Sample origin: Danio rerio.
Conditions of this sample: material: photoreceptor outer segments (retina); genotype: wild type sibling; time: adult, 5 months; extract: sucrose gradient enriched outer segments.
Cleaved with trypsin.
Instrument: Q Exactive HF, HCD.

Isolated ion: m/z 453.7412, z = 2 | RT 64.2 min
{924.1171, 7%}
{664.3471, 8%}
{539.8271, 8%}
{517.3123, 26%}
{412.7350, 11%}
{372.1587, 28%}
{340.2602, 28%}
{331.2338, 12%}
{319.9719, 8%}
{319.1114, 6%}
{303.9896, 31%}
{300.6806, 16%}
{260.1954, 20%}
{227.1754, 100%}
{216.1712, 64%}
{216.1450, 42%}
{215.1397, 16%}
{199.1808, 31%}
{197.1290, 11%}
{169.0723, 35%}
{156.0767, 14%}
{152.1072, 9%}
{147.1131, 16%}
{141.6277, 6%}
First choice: ELM(+15.99)WALK
Est. probability: 99%
Mass error: -0.3 ppm
Backbone bonds with an ion: 5 of 6
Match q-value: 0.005
Residues the ladder does not order: E1-L2
Peak annotations:
  147.1131 y1
  215.1397 a2
  260.1954 y2
  331.2338 y3
  372.1587 b3-H2O
  517.3123 y4
  664.3471 y5